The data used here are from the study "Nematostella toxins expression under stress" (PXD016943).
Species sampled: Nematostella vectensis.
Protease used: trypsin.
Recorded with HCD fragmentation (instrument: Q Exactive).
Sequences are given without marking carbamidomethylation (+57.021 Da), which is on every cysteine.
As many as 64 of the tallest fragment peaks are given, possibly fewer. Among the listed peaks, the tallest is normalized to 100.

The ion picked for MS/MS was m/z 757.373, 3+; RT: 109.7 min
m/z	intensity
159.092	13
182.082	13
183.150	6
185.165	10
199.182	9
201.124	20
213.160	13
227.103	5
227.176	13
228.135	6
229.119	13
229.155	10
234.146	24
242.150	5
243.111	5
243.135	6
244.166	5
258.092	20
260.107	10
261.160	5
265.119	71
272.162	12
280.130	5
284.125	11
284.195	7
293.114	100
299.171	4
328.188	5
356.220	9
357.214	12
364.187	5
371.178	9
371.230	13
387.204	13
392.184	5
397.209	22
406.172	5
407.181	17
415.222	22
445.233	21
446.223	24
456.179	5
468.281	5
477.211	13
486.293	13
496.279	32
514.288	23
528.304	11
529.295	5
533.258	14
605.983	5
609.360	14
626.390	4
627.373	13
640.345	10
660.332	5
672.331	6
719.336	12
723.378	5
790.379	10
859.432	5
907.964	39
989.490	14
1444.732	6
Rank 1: YEYPCIGGAIKDIAWSPDSK
Estimated confidence: highly likely
Modifications: only the fixed ones; Chemical formula: C103H152N24O32S; Explained intensity: 43%; Bonds covered: 9 of 19; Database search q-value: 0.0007; Source protein: Actin-interacting protein 1 (NEMVEDRAFT_v1g164461, A7RZB4); Location: 96-115; Organism: Nematostella vectensis; Precursor neutral mass: 2269.097 Da; Residues whose order the peaks leave open: Y1-E2, C5-I6, G7-I13, P17-D18, S19-K20
Annotated peaks:
159.092	13	imm(W)
182.082	13	?
183.150	6	?
185.165	10	?
199.182	9	?
201.124	20	?
213.160	13	?
227.103	5	?
227.176	13	?
228.135	6	int(IGG)
229.119	13	?
229.155	10	?
234.146	24	y2
242.150	5	int(GAI)
243.111	5	?
243.135	6	?
244.166	5	?
258.092	20	?
260.107	10	?
261.160	5	?
265.119	71	a2
272.162	12	?
280.130	5	?
284.125	11	?
284.195	7	?
293.114	100	b2
299.171	4	int(IGGA)
328.188	5	?
356.220	9	?
357.214	12	int(IKD)
364.187	5	?
371.178	9	int(PCI)
371.230	13	?
387.204	13	?
392.184	5	?
397.209	22	?
406.172	5	?
407.181	17	?
415.222	22	?
445.233	21	?
446.223	24	y4
456.179	5	b3
468.281	5	?
477.211	13	?
486.293	13	?
496.279	32	?
514.288	23	?
528.304	11	?
529.295	5	?
533.258	14	y5
605.983	5	?
609.360	14	?
626.390	4	?
627.373	13	?
640.345	10	?
660.332	5	?
672.331	6	?
719.336	12	y6
723.378	5	?
790.379	10	y7
859.432	5	y16^2
907.964	39	y17^2
989.490	14	y18^2
1444.732	6	y14